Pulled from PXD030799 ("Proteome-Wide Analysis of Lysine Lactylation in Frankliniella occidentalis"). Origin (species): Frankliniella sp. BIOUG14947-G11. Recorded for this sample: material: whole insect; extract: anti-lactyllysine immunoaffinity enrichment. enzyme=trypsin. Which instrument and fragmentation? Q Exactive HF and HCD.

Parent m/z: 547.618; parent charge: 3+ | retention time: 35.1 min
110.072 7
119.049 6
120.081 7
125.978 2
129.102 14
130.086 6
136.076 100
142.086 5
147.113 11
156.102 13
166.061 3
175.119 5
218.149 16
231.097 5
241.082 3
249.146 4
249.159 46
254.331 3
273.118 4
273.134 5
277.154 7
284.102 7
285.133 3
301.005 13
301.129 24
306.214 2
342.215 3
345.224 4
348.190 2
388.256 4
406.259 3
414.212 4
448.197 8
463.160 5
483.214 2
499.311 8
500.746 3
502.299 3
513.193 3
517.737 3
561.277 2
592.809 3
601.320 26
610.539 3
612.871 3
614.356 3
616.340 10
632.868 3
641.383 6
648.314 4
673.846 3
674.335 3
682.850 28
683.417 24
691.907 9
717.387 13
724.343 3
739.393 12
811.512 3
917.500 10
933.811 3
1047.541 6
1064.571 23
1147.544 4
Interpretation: YLYHFK(lac)TNNGIAK
Posterior probability: 0.90
Elemental formula: C77H113N19O21
Matched intensity: 71%
Cleavages seen: 11 of 12
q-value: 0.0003
Observed mass: 1639.832 Da
Order taken from the database: G10-I11
Assigned peaks:
mz,ion
147.113,y1
218.149,y2
388.256,y4
502.299,y5
616.340,y6
717.387,y7
917.500,y8
1064.571,y9
601.320,y10++
682.850,y11++
739.393,y12++
277.154,b2
724.343,b5
129.102,y1-H2O
130.086,y1-NH3
1047.541,y9-NH3
592.809,y10-NH3++
673.846,y11-H2O++
674.335,y11-NH3++
561.277,b8-H2O++
249.159,a2
273.134,int(YH-CO)
285.133,int(HF)
301.129,int(YH)
348.190,int(FK(lac))
414.212,int(LYH)
448.197,int(YHF)
648.314,int(YHFK(lac))
110.072,imm(H)
120.081,imm(F)
136.076,imm(Y)